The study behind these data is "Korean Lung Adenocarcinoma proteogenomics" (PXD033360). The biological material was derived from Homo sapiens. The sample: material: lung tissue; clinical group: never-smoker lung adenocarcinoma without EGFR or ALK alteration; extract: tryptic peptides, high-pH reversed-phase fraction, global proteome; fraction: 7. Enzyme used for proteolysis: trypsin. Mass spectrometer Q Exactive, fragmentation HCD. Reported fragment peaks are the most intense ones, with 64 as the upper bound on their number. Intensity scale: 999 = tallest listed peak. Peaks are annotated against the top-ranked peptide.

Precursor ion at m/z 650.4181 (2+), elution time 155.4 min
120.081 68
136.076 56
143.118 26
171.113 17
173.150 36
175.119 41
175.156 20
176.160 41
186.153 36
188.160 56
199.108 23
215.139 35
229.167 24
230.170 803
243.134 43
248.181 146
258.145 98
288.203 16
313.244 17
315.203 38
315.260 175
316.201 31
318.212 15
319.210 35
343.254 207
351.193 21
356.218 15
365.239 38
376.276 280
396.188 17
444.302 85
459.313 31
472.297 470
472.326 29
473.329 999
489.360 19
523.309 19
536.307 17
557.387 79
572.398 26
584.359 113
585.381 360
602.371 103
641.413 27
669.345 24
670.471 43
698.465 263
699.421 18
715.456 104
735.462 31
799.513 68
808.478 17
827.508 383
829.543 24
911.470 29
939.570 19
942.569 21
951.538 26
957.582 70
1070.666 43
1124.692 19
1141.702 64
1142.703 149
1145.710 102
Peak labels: {"215.139": "int. EL-28", "230.170": "whole tag", "243.134": "int. EL", "315.260": "a1", "343.254": "b1", "356.218": "int. ELL", "376.276": "y1", "444.302": "a2", "472.297": "b2", "473.329": "y2", "557.387": "a3", "584.359": "y3-18", "585.381": "b3", "602.371": "y3", "641.413": "precursor-18^2", "670.471": "a4", "698.465": "b4", "715.456": "y4", "799.513": "a5", "827.508": "b5", "939.570": "y6-18", "957.582": "y6"}
Possible peptides:
* [+229.1629]-LELLEPK[+229.1629]	99%
Formula: C55[13C]8H108N10[15N]2O16
Mass error: +0.1 ppm
Intensity explained: 75%
Cleavages seen: 6 of 6
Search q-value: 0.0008
Source protein: Vam6/Vps39-like protein (VPS39, Q96JC1)
Residues whose order the peaks leave open: none